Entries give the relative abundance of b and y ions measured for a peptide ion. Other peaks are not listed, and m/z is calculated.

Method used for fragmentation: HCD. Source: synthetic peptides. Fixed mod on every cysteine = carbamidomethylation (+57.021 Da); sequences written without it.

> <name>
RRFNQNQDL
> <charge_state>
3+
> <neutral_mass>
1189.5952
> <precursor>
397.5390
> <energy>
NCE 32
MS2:
132.102: 0.409 y1 / 157.108: 0.038 b2++ / 230.643: 0.024 b3++
247.129: 0.098 y2 / 287.664: 0.305 b4++ / 313.210: 0.025 b2
351.693: 0.339 b5++ / 408.715: 1.000 b6++ / 460.278: 0.026 b3
472.744: 0.288 b7++ / 530.258: 0.565 b8++ / 574.321: 0.064 b4
702.379: 0.033 b5 / 816.422: 0.045 b6

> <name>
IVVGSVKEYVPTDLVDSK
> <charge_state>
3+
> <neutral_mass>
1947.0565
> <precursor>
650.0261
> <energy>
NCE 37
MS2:
147.113: 0.181 y1 / 213.160: 0.934 b2 / 234.145: 0.836 y2
312.228: 0.057 b3 / 349.172: 0.525 y3 / 369.250: 0.038 b4
437.729: 0.293 y8++ / 448.240: 0.288 y4 / 456.282: 0.078 b5
555.350: 0.045 b6 / 561.324: 0.290 y5 / 676.351: 0.257 y6
683.445: 0.030 b7 / 697.364: 0.038 y12++ / 777.399: 0.276 y7
790.414: 0.009 y14++ / 812.488: 0.250 b8 / 818.925: 0.017 y15++
868.459: 0.058 y16++ / 874.452: 1.000 y8 / 917.993: 0.009 y17++
973.520: 0.096 y9 / 975.551: 0.172 b9 / 1074.619: 0.030 b10
1136.583: 0.078 y10 / 1265.626: 0.076 y11 / 1393.721: 0.032 y12

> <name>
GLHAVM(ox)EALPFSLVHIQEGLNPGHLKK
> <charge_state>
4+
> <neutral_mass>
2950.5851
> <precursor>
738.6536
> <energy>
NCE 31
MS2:
147.113: 0.091 y1 / 171.113: 0.033 b2 / 275.208: 0.047 y2
308.172: 0.085 b3 / 313.160: 0.040 b6++ / 340.216: 0.048 y6++
377.681: 0.232 b7++ / 379.209: 0.088 b4 / 388.292: 0.053 y3
413.200: 0.444 b8++ / 478.277: 0.109 b5 / 525.351: 0.032 y4
582.372: 0.025 y5 / 625.313: 0.110 b6 / 635.318: 0.025 b12++
667.383: 0.054 y12++ / 672.046: 0.431 y18+++ / 679.425: 0.237 y6
720.382: 0.026 b20+++ / 735.912: 0.151 y13++ / 741.395: 0.032 b14++
754.355: 0.294 b7 / 785.447: 0.077 y14++ / 793.468: 0.073 y7
825.392: 0.730 b8 / 841.989: 0.058 y15++ / 885.505: 0.230 y16++
938.476: 0.334 b9 / 959.039: 0.154 y17++ / 963.573: 0.074 y9
1007.565: 1.000 y18++ / 1023.527: 0.051 b19++ / 1064.107: 0.075 y19++
1092.616: 0.071 y10 / 1220.675: 0.062 y11 / 1333.759: 0.043 y12
1470.818: 0.060 y13

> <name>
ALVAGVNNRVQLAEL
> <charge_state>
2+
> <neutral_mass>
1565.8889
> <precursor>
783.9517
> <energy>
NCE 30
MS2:
132.102: 0.071 y1 / 185.128: 1.000 b2 / 261.145: 0.124 y2
284.197: 0.794 b3 / 332.182: 0.069 y3 / 355.234: 0.148 b4
412.255: 0.214 b5 / 445.266: 0.053 y4 / 448.259: 0.030 b9++
497.793: 0.034 b10++ / 511.324: 0.086 b6 / 561.823: 0.259 b11++
573.324: 0.030 y5 / 618.365: 0.134 b12++ / 625.367: 0.022 b7
653.883: 0.036 b13++ / 718.404: 0.020 b14++ / 828.494: 0.061 y7
895.511: 0.163 b9 / 942.537: 0.125 y8 / 994.579: 0.176 b10
1056.580: 0.390 y9 / 1122.638: 0.339 b11 / 1155.648: 0.135 y10
1212.670: 0.516 y11 / 1235.722: 0.172 b12 / 1283.707: 0.541 y12
1306.759: 0.193 b13 / 1382.775: 0.098 y13 / 1435.802: 0.021 b14

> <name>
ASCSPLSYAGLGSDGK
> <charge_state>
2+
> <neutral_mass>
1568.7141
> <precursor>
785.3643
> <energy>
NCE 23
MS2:
204.134: 0.059 y2 / 319.107: 0.091 b3 / 406.139: 0.203 b4
463.215: 0.239 y5 / 582.798: 0.166 y12++ / 616.276: 0.115 b6
626.314: 0.130 y13++ / 633.320: 0.189 y7 / 703.308: 0.067 b7
704.357: 0.182 y8 / 706.330: 0.448 y14++ / 749.846: 0.099 y15++
867.421: 0.205 y9 / 954.453: 0.301 y10 / 1107.514: 0.070 b11
1164.589: 1.000 y12 / 1251.622: 0.307 y13

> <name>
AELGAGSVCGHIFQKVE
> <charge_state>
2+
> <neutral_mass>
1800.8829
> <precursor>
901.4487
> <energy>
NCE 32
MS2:
148.060: 0.024 y1 / 201.087: 1.000 b2 / 247.129: 0.142 y2
314.171: 0.146 b3 / 371.193: 0.307 b4 / 375.224: 0.580 y3
442.230: 0.136 b5 / 499.251: 0.104 b6 / 503.282: 0.334 y4
559.277: 0.036 y9++ / 586.283: 0.097 b7 / 650.351: 0.305 y5
680.838: 0.110 y12++ / 685.352: 0.034 b8 / 716.356: 0.075 y13++
744.867: 0.308 y14++ / 763.435: 0.113 y6 / 778.388: 0.140 b15++
801.409: 0.376 y15++ / 827.922: 0.361 b16++ / 865.930: 0.065 y16++
900.494: 0.113 y7 / 957.515: 0.170 y8 / 1039.463: 0.329 b11
1117.546: 0.322 y9 / 1152.547: 0.281 b12 / 1216.614: 0.232 y10
1299.615: 0.212 b13 / 1303.646: 0.157 y11 / 1360.668: 0.393 y12
1427.674: 0.171 b14 / 1431.705: 0.101 y13 / 1488.726: 0.263 y14
1601.810: 0.027 y15

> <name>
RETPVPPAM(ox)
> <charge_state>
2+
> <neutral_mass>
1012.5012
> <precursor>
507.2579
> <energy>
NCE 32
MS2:
166.053: 0.208 y1 / 237.090: 0.026 y2 / 242.629: 0.014 b4++
286.151: 0.009 b2 / 292.164: 0.012 b5++ / 334.143: 0.116 y3
340.690: 0.047 b6++ / 387.199: 0.024 b3 / 389.216: 0.010 b7++
424.735: 0.004 b8++ / 431.196: 0.715 y4 / 484.251: 0.015 b4
583.320: 1.000 b5 / 680.373: 0.049 b6 / 777.425: 0.005 b7
848.462: 0.158 b8

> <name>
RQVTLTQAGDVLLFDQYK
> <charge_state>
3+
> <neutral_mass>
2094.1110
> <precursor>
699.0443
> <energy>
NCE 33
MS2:
147.113: 0.152 y1 / 243.145: 0.035 b4++ / 285.167: 0.034 b2
310.176: 0.222 y2 / 350.211: 0.155 b6++ / 384.235: 0.118 b3
414.240: 0.081 b7++ / 438.235: 0.155 y3 / 449.759: 0.215 b8++
485.283: 0.214 b4 / 535.783: 0.206 b10++ / 553.262: 0.385 y4
585.317: 0.079 b11++ / 598.367: 0.628 b5 / 699.415: 0.843 b6
700.330: 0.723 y5 / 813.414: 0.737 y6 / 827.473: 0.405 b7
898.510: 0.103 b8 / 926.498: 0.612 y7 / 955.532: 0.097 b9
1025.567: 0.120 y8 / 1070.559: 1.000 b10 / 1140.594: 0.113 y9
1169.627: 0.261 b11 / 1197.615: 0.240 y10 / 1268.652: 0.111 y11
1282.711: 0.062 b12